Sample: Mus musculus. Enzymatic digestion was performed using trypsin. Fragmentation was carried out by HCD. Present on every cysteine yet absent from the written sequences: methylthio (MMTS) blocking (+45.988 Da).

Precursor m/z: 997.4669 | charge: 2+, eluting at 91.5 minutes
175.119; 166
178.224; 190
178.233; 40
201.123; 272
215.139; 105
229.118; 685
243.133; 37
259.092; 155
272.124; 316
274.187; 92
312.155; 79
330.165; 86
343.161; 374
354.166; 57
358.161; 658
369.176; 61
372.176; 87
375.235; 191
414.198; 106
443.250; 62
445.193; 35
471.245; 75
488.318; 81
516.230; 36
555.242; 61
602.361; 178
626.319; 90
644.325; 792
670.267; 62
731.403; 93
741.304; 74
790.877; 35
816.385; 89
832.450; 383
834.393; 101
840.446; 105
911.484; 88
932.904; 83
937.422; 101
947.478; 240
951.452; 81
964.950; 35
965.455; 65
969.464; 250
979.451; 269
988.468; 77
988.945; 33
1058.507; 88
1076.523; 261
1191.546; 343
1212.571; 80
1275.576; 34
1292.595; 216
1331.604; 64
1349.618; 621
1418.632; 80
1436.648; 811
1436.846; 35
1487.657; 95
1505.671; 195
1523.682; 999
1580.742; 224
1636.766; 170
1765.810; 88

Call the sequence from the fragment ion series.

The neutral mass is 1992.919 Da for the 2+ precursor at m/z 997.4669.

Here is the y series, read from the C-terminus and starting from water plus a proton (19.018):
y1 175.119: +156.101 = R
y2 274.187: +99.068 = V
y3 375.235: +101.048 = T
y4 488.318: +113.083 = L/I
y5 602.361: +114.043 = N
y6 731.403: +129.042 = E
y7 832.450: +101.047 = T
y8 947.478: +115.028 = D
y9 1076.523: +129.045 = E
y10 1191.546: +115.023 = D
y11 1292.595: +101.049 = T
y12 1349.618: +57.023 = G
y13 1436.648: +87.030 = S
y14 1523.682: +87.034 = S
y15 1636.766: +113.084 = L/I
y16 1765.810: +129.044 = E
From the last y ion to the whole peptide (MH+): 228.12 = perhaps D + L/I, or E + V (order unknown)

The b ions, taken from the N-terminus, build up from a proton (1.007):
b2 229.118: +228.111 = perhaps D + L/I, or E + V, or M + P (order unknown)
b3 358.161: +129.043 = E
b4 471.245: +113.084 = L/I

These singly charged ions give only part of the sequence: [228.111]ELSSGTDEDTENLTVR. Leu and Ile weigh the same, so both are written L.

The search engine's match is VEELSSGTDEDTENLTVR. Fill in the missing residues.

228.111: VE, 228.111 by calculation
Total: 1992.912 Da calculated, 1992.919 Da from the precursor.

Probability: 99%
Identified fragments:
| m/z | ion |
|---|---|
| 175.119 | y1 |
| 274.187 | y2 |
| 375.235 | y3 |
| 488.318 | y4 |
| 602.361 | y5 |
| 731.403 | y6 |
| 832.450 | y7 |
| 947.478 | y8 |
| 1076.523 | y9 |
| 1191.546 | y10 |
| 1292.595 | y11 |
| 1349.618 | y12 |
| 1436.648 | y13 |
| 1523.682 | y14 |
| 1636.766 | y15 |
| 1765.810 | y16 |
| 229.118 | b2 |
| 358.161 | b3 |
| 471.245 | b4 |
| 1058.507 | y9-H2O |
| 1275.576 | y11-NH3 |
| 1331.604 | y12-H2O |
| 1418.632 | y13-H2O |
| 1505.671 | y14-H2O |
| 201.123 | a2 |
| 330.165 | a3 |
| 443.250 | a4 |
| 988.945 | prec-NH3^2+ |
| 215.139 | internal LT |
| 243.133 | internal EL |
| 259.092 | internal EE |
| 354.166 | internal EEL-H2O |
| 372.176 | internal EEL |